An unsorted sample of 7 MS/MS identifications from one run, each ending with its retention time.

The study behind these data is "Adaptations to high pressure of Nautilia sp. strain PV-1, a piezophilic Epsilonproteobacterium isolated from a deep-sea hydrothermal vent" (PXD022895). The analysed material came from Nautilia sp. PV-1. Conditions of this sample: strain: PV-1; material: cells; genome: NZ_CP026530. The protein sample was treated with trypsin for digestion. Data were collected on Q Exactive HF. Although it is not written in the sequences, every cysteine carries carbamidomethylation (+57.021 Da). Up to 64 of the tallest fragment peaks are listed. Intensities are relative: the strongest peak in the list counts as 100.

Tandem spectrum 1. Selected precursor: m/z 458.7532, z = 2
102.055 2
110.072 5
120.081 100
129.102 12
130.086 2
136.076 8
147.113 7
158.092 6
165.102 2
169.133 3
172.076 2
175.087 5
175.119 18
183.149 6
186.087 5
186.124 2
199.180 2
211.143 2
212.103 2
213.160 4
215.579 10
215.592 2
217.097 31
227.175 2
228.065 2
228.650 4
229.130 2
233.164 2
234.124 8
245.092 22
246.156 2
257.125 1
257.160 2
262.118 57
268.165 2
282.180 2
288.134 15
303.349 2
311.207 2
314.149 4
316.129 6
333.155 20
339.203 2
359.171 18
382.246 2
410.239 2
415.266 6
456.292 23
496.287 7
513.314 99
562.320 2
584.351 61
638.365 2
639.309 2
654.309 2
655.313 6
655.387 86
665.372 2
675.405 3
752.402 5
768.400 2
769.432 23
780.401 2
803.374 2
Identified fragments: {"y1 +R": 175.12, "y2 +A": 246.16, "y4 +PI": 456.29, "y4 2+": 228.65, "y5 +G": 513.31, "y5 2+": 257.16, "y6 +A": 584.35, "y7 +A": 655.39, "y8 +N": 769.43, "b2 +FN": 262.12, "b3 +A": 333.16, "y1-NH3": 158.09, "y2-NH3": 229.13, "y5-NH3": 496.29, "y7-NH3": 638.37, "y8-NH3": 752.40, "b2-NH3": 245.09, "b3-NH3": 316.13, "a2": 234.12, "internal-PI-CO": 183.15, "internal-NA": 186.09, "internal-PI": 211.14, "internal-NAA": 257.13, "internal-GPI": 268.17, "internal-PIA": 282.18, "internal-AGPI": 339.20, "imm F": 120.08}
Call: FNAAGPIAR 99%
Recorded at 54.1 min

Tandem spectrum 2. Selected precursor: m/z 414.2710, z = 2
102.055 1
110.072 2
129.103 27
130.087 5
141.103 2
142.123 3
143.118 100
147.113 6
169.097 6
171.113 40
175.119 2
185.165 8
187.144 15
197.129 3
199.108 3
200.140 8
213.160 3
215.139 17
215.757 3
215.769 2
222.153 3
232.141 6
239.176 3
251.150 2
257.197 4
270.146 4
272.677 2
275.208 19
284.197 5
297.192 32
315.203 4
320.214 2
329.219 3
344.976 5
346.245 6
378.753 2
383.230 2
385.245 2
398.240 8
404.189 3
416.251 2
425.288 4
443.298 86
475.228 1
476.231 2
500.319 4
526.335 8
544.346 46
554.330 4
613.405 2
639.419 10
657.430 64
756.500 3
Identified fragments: {"y1 +K": 147.11, "y2 +K": 275.21, "y3 +A": 346.25, "y4 +P": 443.30, "y4 2+": 222.15, "y5 +T": 544.35, "y5 2+": 272.68, "y6 +I": 657.43, "y6 2+": 329.22, "y7 +V": 756.50, "y7 2+": 378.75, "b2 +AV": 171.11, "b3 +I": 284.20, "b4 +T": 385.25, "y1-H2O": 129.10, "y1-NH3": 130.09, "y2-H2O": 257.20, "y4-H2O": 425.29, "y5-H2O": 526.34, "y6-H2O": 639.42, "y6-H2O 2+": 320.21, "a2": 143.12, "internal-PA-CO": 141.10, "internal-PA": 169.10, "internal-VI-CO": 185.17, "internal-IT-CO": 187.14, "internal-IT-H2O": 197.13, "internal-TP": 199.11, "internal-AK": 200.14, "internal-VI": 213.16, "internal-IT": 215.14, "internal-TPA": 270.15, "internal-PAK": 297.19, "internal-ITPA": 383.23, "internal-TPAK": 398.24}
Call: AVITPAKK 99%
Recorded at 26.0 min

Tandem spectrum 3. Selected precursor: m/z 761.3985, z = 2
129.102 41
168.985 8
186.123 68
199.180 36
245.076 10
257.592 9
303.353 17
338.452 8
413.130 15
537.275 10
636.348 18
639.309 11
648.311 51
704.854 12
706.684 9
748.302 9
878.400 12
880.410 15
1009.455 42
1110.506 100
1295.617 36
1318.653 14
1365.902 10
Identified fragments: {"y4": 537.28, "y5 +V": 636.35, "y7 +ED": 880.41, "y8 +E": 1009.46, "y9 +T": 1110.51, "y11 +GK": 1295.62, "y11 2+": 648.31, "y12 2+ +I": 704.85, "y11-H2O 2+": 639.31, "a2": 199.18, "internal-GK": 186.12, "internal-ED": 245.08}
Call: LIGKTEEDVYQAR 99%
Recorded at 52.1 min

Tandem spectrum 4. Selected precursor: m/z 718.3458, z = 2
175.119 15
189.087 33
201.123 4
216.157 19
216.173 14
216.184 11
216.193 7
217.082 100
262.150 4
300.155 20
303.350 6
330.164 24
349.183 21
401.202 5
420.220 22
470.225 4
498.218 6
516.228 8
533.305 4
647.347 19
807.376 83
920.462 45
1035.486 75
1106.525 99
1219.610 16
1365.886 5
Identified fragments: {"y1 +R": 175.12, "y2 +S": 262.15, "y3 +S": 349.18, "y4 +A": 420.22, "y5 +I": 533.31, "y6 +N": 647.35, "y7 +C": 807.38, "y8 +I": 920.46, "y9 +D": 1035.49, "y10 +A": 1106.53, "y11 +I": 1219.61, "b2 +SE": 217.08, "b3 +I": 330.16, "b4 +A": 401.20, "b5 +D": 516.23, "b5-H2O": 498.22, "a2": 189.09, "internal-IAD": 300.16}
Call: SEIADICNIASSR 99%
Recorded at 94.1 min

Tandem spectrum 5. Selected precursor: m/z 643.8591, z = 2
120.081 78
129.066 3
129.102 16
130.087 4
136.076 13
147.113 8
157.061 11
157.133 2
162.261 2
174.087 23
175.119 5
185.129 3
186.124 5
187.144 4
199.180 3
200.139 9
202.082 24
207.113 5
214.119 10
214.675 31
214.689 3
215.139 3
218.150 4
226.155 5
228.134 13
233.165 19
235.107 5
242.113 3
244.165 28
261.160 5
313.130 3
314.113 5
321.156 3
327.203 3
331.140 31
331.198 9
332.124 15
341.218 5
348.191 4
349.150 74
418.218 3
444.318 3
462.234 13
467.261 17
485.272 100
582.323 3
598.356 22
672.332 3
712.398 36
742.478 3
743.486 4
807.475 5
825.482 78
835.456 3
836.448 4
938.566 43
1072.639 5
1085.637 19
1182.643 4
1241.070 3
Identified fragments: {"y1 +K": 147.11, "y2 +P": 244.17, "y3 +S": 331.20, "y5 +PG": 485.27, "y6 +L": 598.36, "y7 +N": 712.40, "y8 +L": 825.48, "y9 +I": 938.57, "y10 +F": 1085.64, "b2 +NS": 202.08, "b3 +F": 349.15, "b4 +I": 462.23, "y1-H2O": 129.10, "y1-NH3": 130.09, "y2-H2O": 226.16, "y5-H2O": 467.26, "y7-NH3 2+": 348.19, "y8-H2O": 807.48, "b3-H2O": 331.14, "b3-NH3": 332.12, "b6-NH3": 672.33, "a2": 174.09, "a3": 321.16, "internal-LN-CO": 200.14, "internal-SF-CO": 207.11, "internal-LN": 228.13, "internal-FI-CO": 233.17, "internal-SF": 235.11, "internal-PGS": 242.11, "internal-FI": 261.16, "internal-ILN": 341.22, "imm F": 120.08}
Call: NSFILNLPGSPK 99%
Recorded at 126.4 min

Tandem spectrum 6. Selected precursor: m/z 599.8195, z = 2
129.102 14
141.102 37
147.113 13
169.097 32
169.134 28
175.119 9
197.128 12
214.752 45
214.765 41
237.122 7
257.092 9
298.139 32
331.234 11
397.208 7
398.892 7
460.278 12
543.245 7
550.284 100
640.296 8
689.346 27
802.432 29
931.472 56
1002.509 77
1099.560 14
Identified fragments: {"y1 +K": 147.11, "y3 +LA": 331.23, "y4 +E": 460.28, "y6 +ND": 689.35, "y7 +I": 802.43, "y8 +E": 931.47, "y9 +A": 1002.51, "y10 +P": 1099.56, "y10 2+": 550.28, "b2 +VP": 197.13, "b4 +AE": 397.21, "y1-H2O": 129.10, "a2": 169.13, "internal-PA-CO": 141.10, "internal-PA": 169.10, "internal-PAE": 298.14, "internal-PAEIND": 640.30}
Call: VPAEINDELAK 99%
Recorded at 66.0 min

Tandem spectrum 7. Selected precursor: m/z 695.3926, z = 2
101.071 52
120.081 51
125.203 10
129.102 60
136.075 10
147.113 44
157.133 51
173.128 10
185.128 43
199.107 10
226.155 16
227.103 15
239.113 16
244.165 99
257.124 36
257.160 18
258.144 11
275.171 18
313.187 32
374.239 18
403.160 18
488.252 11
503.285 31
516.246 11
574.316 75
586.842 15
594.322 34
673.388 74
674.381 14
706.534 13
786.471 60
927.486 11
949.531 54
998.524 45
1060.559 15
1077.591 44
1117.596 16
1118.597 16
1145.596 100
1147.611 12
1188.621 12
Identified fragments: {"y1 +K": 147.11, "y2 +Q": 275.17, "y3 +V": 374.24, "y4 +E": 503.29, "y5 +A": 574.32, "y6 +V": 673.39, "y7 +I": 786.47, "y8 +Y": 949.53, "y9 +Q": 1077.59, "b2 +AL": 185.13, "b3 +Q": 313.19, "y1-H2O": 129.10, "y2-H2O": 257.16, "y2-NH3": 258.14, "y9-NH3": 1060.56, "y10-NH3": 1188.62, "y10-H2O 2+": 594.32, "b9-H2O": 998.52, "a2": 157.13, "internal-QQ": 257.12, "imm Q": 101.07, "imm Y": 136.08}
Call: ALQQYIVAEVQK 99%
Recorded at 106.8 min